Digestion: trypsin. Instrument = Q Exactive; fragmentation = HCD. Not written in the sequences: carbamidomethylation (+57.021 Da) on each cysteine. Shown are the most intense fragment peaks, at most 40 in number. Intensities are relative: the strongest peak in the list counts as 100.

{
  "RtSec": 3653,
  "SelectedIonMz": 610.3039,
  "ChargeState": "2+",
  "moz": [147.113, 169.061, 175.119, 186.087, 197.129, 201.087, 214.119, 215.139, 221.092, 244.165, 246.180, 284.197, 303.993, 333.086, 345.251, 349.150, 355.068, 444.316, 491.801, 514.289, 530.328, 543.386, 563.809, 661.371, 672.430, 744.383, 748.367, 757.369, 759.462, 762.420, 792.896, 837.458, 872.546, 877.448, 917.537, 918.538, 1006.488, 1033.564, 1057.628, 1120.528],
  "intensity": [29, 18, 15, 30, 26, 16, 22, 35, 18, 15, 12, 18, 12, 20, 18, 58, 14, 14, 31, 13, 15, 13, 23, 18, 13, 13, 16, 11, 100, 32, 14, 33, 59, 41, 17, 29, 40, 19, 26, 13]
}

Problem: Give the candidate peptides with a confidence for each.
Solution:
  VNEDTMELLR | fairly high
  VNEDTMELIR | very low

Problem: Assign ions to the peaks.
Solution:
175.119	y1 +R
530.328	y4 +ELL
661.371	y5 +M
762.420	y6 +T
877.448	y7 +D
1006.488	y8 +E
1120.528	y9 +N
214.119	b2 +VN
Another precursor seems to contribute: YGQISEVVVVK (2+), giving y1 147.113, b2 221.092, y2 246.180, y3 345.251, b3 349.150, y4 444.316, y5 543.386, y6 672.430, y7 759.462, y8 872.546, y10 1057.628